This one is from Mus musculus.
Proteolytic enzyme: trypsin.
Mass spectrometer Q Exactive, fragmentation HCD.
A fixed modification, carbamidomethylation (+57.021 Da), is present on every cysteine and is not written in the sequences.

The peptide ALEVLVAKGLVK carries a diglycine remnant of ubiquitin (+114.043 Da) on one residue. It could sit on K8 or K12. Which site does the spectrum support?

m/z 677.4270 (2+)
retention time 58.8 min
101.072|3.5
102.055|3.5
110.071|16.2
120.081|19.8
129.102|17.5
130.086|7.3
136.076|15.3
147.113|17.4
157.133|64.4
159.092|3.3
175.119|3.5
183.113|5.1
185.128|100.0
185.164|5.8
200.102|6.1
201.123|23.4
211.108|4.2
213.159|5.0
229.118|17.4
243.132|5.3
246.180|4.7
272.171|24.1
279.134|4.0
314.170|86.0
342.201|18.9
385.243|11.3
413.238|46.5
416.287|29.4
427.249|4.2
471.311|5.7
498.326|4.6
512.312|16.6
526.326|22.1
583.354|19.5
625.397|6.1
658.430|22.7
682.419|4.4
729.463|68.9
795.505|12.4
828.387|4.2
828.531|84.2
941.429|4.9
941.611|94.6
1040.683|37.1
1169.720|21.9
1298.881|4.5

With the modification on K8 there is a fit to y1 at 147.113, y2 at 246.180 and y4 at 416.287; with it on K12 there is not. K8 is the site: ALEVLVAK(gg)GLVK.

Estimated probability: 0.99
Peaks accounted for: 102.055 Imm-E | 129.102 y1-H2O | 130.086 y1-NH3 | 147.113 y1 | 157.133 a2 | 185.128 b2 | 185.164 int VL-CO | 201.123 int EV-CO | 211.108 int EV-H2O | 213.159 int VL | 229.118 int EV | 243.132 int LE | 246.180 y2 | 314.170 b3 | 342.201 int LEV | 385.243 a4 | 413.238 b4 | 416.287 y4 | 471.311 y8++ | 498.326 a5 | 526.326 b5 | 625.397 b6 | 658.430 y5 | 729.463 y6 | 828.531 y7 | 941.611 y8 | 1040.683 y9 | 1169.720 y10